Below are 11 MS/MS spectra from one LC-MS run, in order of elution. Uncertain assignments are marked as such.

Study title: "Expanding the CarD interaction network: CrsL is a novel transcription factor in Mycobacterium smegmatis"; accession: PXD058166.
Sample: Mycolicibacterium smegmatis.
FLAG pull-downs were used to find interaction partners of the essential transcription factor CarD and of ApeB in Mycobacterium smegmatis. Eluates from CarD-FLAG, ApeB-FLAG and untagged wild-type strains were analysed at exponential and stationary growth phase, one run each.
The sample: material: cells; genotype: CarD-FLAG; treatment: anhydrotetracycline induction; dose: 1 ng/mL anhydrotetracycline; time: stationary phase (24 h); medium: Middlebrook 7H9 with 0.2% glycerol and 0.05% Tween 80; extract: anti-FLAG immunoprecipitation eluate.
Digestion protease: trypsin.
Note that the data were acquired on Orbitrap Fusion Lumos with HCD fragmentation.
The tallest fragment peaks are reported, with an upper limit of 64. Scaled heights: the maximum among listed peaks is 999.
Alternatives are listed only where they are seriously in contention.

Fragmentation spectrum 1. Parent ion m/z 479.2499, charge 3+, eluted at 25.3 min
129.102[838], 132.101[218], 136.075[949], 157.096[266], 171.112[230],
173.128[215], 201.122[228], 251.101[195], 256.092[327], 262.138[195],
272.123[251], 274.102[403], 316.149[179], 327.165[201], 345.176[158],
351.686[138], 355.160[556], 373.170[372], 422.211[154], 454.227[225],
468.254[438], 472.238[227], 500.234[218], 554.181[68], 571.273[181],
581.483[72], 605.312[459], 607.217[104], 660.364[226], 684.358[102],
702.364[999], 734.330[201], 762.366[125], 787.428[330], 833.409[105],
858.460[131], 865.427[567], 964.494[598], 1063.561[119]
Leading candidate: VGDTVVYPHHGAAL
Conf.: 99%
Modified residues: none; Protein match: RNA polymerase-binding transcription factor CarD (carD, A0R561); Residues whose order the peaks leave open: V1-G2, H10-A13
Identified fragments:
mz,ion
129.102,a2
132.101,y1
136.075,imm. Y
157.096,b2
173.128,internal TV-CO
201.122,internal TV
256.092,internal GDT-H2O
272.123,b3
274.102,internal GDT
316.149,internal DTV
345.176,a4
351.686,y7^2+
355.160,b4-H2O
373.170,b4
454.227,b5-H2O
468.254,y5
472.238,b5
500.234,internal PHHGA
571.273,internal PHHGAA
605.312,y6
702.364,y7
865.427,y8
964.494,y9
1063.561,y10

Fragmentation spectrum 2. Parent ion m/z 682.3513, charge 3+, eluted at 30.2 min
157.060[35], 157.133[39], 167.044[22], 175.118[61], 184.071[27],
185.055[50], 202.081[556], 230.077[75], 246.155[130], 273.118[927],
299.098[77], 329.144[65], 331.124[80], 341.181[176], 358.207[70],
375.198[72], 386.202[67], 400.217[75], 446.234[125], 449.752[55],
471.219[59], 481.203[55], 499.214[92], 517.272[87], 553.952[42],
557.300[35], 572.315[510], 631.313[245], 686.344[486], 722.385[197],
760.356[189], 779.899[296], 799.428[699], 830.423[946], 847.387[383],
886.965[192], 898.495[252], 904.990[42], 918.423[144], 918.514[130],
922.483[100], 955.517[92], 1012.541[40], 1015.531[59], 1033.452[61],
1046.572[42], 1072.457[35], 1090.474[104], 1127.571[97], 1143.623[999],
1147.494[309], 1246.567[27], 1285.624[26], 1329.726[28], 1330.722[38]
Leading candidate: SNAITN(+0.98)NSVPGAPNRVSFAK
Conf.: 85%
Not ruled out: none of these (prob. 15%)
Modified residues: deamidation on N6; Protein match: DNA-directed RNA polymerase subunit beta (rpoB, P60281); Residues whose order the peaks leave open: S1-N2, S8-V9, G11-A12, P13-K20
Identified fragments:
mz,ion
184.071,b2-H2O
185.055,b2-NH3
202.081,b2
230.077,internal N(+0.98)N
273.118,b3
331.124,internal TN(+0.98)N
341.181,internal SVPG
358.207,a4
386.202,b4
400.217,internal NAIT
572.315,y11^2+
722.385,y14^2+
779.899,y15^2+
830.423,y16^2+
886.965,y17^2+
918.514,y8
922.483,y18^2+
1046.572,y10
1143.623,y11
1329.726,y13
1330.722,y13 isotope

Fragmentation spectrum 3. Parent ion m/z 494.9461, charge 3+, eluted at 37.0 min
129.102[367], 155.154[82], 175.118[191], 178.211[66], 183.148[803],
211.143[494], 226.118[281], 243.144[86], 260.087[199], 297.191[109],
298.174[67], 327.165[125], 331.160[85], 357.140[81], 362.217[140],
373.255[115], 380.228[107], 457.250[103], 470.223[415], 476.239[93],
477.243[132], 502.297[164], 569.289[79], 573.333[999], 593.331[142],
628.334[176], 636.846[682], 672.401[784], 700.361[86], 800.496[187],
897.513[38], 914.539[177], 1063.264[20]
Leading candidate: (+26.02)-LASGDVNKVAEVVR
Conf.: 85%
Not ruled out: none of these (prob. 15%)
Modified residues: an acetaldehyde adduct on the N-terminus; Protein match: RNA polymerase-binding transcription factor CarD (carD, A0R561); Residues whose order the peaks leave open: L1-A2, G4-D5
Identified fragments:
mz,ion
175.118,y1
183.148,a2
211.143,b2
243.144,internal NK
260.087,internal SGD
298.174,b3
373.255,y3
470.223,b5
502.297,y4
569.289,b6
573.333,y5
593.331,y11^2+
628.334,y12-NH3^2+
636.846,y12^2+
672.401,y6
800.496,y7
897.513,y8-NH3
914.539,y8

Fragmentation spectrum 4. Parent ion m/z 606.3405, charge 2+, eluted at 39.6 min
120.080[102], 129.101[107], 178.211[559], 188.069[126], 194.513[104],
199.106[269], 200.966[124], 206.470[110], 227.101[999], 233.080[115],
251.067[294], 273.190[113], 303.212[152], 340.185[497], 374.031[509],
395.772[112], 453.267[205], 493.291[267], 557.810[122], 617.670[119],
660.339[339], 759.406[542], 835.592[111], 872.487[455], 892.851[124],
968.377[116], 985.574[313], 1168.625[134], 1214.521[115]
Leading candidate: PEIIVNNEKR
Conf.: 99%
Modified residues: none; Protein match: DNA-directed RNA polymerase subunit beta' (rpoC, A0QS66); Residues whose order the peaks leave open: N6-E8, K9-R10
Identified fragments:
mz,ion
199.106,a2
227.101,b2
303.212,y2
340.185,b3
453.267,b4
493.291,y8^2+
557.810,y9^2+
660.339,y5
759.406,y6
872.487,y7
985.574,y8

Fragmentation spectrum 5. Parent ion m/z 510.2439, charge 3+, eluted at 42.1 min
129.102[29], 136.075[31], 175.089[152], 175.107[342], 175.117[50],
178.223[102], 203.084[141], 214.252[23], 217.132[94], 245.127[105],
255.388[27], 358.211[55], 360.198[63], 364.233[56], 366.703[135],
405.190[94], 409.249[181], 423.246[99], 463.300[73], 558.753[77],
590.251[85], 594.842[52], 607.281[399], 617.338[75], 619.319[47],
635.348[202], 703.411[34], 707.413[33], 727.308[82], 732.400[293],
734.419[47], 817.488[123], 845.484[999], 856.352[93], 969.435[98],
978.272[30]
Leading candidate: AMIPFLEHDDANR
Conf.: 99%
Modified residues: none; Protein match: DNA-directed RNA polymerase subunit beta (rpoB, P60281); Residues whose order the peaks leave open: A1-M2, A11-N12
Identified fragments:
mz,ion
175.089,a2
175.117,y1
203.084,b2
358.211,internal IPF
360.198,y3
405.190,y10^3+
558.753,y9^2+
590.251,y5
607.281,y10^2+
727.308,y6
856.352,y7
969.435,y8

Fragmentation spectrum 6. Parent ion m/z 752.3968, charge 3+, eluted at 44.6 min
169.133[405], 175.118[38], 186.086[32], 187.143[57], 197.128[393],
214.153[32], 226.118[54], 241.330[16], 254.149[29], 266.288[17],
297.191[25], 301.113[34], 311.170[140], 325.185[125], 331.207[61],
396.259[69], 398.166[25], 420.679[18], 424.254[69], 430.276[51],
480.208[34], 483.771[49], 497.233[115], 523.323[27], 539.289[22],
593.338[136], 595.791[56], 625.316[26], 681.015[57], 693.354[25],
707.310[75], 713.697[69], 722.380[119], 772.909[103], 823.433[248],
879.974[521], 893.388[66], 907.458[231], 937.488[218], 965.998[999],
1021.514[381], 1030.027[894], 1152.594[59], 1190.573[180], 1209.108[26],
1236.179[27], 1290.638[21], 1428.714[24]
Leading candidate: (+26.02)-VAQGDLTVRVPADNAEYVGVR
Conf.: 80%
Not ruled out: none of these (prob. 20%)
Identified fragments:
mz,ion
169.133,a2
175.118,y1
186.086,internal QG
197.128,b2
297.191,a3
301.113,internal QGD
325.185,b3
331.207,y3
398.166,internal PADN
430.276,y4
480.208,b5-NH3
483.771,b9^2+
497.233,b5
593.338,y5
595.791,y11^2+
693.354,b7-H2O
722.380,y6
772.909,y14^2+
823.433,y15^2+
879.974,y16^2+
907.458,y8
937.488,y17^2+
965.998,y18^2+
1021.514,y19-NH3^2+
1030.027,y19^2+
1190.573,y11
1428.714,y13-NH3

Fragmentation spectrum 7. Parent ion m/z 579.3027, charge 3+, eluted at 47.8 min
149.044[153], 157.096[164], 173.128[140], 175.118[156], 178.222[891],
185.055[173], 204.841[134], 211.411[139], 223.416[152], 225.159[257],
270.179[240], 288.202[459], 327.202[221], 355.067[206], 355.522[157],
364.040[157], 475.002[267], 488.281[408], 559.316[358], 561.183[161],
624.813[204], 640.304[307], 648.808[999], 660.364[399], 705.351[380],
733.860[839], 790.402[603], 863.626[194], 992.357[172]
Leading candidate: GVLGIGADTAQATAAELR, carrying a sodium ion in place of a proton (+21.982 Da) at an undetermined site
Conf.: 90%
Protein match: Cell wall synthesis protein CwsA (cwsA, A0QNF5)
Identified fragments:
mz,ion
157.096,b2
175.118,y1
270.179,b3
288.202,y2
327.202,b4
488.281,y4
559.316,y5
648.808,y13^2+
660.364,y6
705.351,b8
733.860,y15^2+
790.402,y16^2+

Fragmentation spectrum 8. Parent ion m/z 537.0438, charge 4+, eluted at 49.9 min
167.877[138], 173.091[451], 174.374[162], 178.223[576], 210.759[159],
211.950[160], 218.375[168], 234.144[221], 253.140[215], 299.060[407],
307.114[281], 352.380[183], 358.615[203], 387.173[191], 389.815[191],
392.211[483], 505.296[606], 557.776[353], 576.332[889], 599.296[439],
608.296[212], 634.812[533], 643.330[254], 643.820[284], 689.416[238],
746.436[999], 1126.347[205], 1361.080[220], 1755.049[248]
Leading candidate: KHIYTN(+0.98)GGIETALGLALSASK
Conf.: 75%
Not ruled out: none of these (prob. 25%)
Identified fragments:
mz,ion
173.091,internal TA
234.144,y2
392.211,y4
505.296,y5
557.776,b10^2+
576.332,y6
599.296,b11-H2O^2+
608.296,b11^2+
634.812,b12-H2O^2+
643.820,b12^2+
689.416,y7
746.436,y8

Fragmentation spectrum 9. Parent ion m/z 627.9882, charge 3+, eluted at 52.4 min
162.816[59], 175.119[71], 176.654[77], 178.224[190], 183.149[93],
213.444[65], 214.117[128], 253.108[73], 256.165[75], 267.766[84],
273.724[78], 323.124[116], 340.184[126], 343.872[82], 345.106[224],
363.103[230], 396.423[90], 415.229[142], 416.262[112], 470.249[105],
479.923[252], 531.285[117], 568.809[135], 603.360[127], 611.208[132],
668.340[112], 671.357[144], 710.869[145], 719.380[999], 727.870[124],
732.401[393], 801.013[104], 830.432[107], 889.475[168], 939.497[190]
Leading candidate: GGVVDEAALMSALHN(+0.98)GALR
Conf.: 90%
Modified residues: deamidation on N15; Protein match: D-isomer specific 2-hydroxyacid dehydrogenase NAD-binding protein (MSMEI_2469, I7G083); Residues whose order the peaks leave open: G1-V3, V4-D5, E6-M10, S11-L13, G16-L18
Identified fragments:
mz,ion
175.119,y1
214.117,b3
416.262,y4
470.249,y9^2+
531.285,y5
668.340,y6
727.870,y14^2+
939.497,y9

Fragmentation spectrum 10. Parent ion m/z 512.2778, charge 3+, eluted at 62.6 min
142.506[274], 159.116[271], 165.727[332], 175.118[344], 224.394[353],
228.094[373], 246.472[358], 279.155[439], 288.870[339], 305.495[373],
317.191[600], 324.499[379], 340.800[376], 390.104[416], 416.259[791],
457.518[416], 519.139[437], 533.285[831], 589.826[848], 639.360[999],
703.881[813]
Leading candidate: GAEVLSALGDALVAAR with a sodium ion in place of a proton (+21.982 Da) (unlocalised)
Conf.: 40%
Not ruled out: none of these (prob. 60%)
Identified fragments:
mz,ion
175.118,y1
317.191,y3
416.259,y4
533.285,y11^2+
589.826,y12^2+
639.360,y13^2+
703.881,y14^2+

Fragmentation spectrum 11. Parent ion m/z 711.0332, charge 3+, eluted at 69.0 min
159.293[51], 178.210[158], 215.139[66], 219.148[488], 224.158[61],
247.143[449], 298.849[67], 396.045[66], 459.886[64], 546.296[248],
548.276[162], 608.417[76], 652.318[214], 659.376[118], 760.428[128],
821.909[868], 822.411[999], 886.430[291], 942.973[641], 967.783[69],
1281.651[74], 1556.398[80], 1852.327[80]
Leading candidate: FVIEPLEPGFGYTLGNSLR + a sodium ion in place of a proton (+21.982 Da) (site open)
Conf.: 40%
Not ruled out: none of these (prob. 60%)
Identified fragments:
mz,ion
215.139,internal TL
219.148,a2
247.143,b2
546.296,y5
659.376,y6
760.428,y7
821.909,y15^2+
822.411,y15^2+ isotope
886.430,y16^2+
942.973,y17^2+
1281.651,y12